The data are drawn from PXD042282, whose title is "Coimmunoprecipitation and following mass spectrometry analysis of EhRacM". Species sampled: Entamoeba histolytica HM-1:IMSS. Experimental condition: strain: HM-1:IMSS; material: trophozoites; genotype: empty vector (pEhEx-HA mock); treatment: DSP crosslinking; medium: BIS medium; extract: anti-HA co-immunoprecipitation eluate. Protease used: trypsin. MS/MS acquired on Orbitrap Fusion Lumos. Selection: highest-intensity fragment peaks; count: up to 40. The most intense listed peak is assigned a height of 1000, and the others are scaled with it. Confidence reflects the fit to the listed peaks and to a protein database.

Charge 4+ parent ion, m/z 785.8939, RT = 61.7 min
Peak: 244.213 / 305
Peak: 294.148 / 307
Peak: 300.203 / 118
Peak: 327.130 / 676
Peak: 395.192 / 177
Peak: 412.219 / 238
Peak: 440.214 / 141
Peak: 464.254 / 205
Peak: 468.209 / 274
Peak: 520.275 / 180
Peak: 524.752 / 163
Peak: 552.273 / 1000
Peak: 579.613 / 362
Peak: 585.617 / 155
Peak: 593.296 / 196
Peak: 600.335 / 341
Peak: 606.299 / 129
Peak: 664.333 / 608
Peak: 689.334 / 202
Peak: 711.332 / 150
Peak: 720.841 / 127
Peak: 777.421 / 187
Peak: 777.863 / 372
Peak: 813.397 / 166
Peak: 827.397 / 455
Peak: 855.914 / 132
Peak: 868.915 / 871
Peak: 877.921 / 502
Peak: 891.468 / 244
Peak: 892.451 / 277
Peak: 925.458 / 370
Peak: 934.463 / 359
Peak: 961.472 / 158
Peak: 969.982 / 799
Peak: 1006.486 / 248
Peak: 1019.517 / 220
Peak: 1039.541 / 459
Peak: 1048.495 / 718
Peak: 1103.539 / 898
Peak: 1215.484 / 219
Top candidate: FEAGHAHNAIPSHANVTIAVPNDIAEAVM(ox)K
How sure: firm, 99%
Formula: C137H214N40O43S | Calculated mass: 3139.5509 Da | Mass error: -1.4 ppm | Bonds covered: 16 of 29 | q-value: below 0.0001 | Protein's organism: Entamoeba histolytica | Observed mass: 3139.546 Da
Peak identities: 294.148 y2 +M(ox)K, 464.254 y4 +AV, 593.296 y5 +E, 664.333 y6 +A, 777.421 y7 +I, 892.451 y8 +D, 1006.486 y9 +N, 1103.539 y10 +P, 552.273 y10 2+, 468.209 b9 2+, 1048.495 b10 +I, 524.752 b10 2+, 720.841 b14 2+, 777.863 b15 2+ +N, 827.397 b16 2+ +V, 877.921 b17 2+ +T, 585.617 b17 3+, 934.463 b18 2+ +I, 969.982 b19 2+ +A, 1019.517 b20 2+ +V, 600.335 y6-CH4SO, 1039.541 y10-CH4SO, 520.275 y10-CH4SO 2+, 868.915 b17-H2O 2+, 925.458 b18-H2O 2+, 961.472 b19-NH3 2+, 327.130 internal-PND, 440.214 internal-PNDI, 606.299 internal-PSHANV